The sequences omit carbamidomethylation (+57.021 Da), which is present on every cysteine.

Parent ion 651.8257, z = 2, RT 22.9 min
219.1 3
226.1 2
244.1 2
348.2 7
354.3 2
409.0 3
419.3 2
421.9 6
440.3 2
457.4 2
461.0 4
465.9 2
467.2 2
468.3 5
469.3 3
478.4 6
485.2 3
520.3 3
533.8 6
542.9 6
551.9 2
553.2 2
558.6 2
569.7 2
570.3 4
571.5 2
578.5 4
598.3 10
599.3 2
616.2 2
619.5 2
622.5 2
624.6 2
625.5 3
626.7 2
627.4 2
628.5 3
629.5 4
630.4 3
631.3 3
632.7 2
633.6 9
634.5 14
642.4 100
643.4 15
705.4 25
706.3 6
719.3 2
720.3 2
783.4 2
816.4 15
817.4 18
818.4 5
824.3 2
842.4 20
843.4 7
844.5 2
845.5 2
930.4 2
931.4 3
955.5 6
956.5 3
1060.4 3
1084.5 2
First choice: FAELHGQTAGSGK
Probability: 99%
Alternatives: none in contention
Explained intensity: 52%; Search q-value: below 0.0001; Observed mass: 1301.637 Da; Order taken from the database: E3-L4, G6-Q7, T8-K13
Peaks accounted for:
m/z 219.1: b2
m/z 421.9: y9²⁺
m/z 520.3: y6
m/z 542.9: y11²⁺
m/z 570.3: a5
m/z 578.5: y12²⁺
m/z 598.3: b5
m/z 599.3: b5 13C
m/z 627.4: a6
m/z 631.3: y7-NH3
m/z 642.4: p-H2O²⁺
m/z 705.4: y8
m/z 706.3: y8 13C
m/z 783.4: b7
m/z 842.4: y9
m/z 843.4: y9 13C

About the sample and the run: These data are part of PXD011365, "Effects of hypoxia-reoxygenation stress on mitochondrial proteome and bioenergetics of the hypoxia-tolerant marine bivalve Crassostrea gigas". This sample is of Magallana gigas origin. Sample details: material: gill mitochondria; extract: phosphoprotein-enriched mitochondrial proteins. Proteins were digested with trypsin. Fragmentation: CID. Fragments were measured at unit resolution, so match them within 0.5 m/z.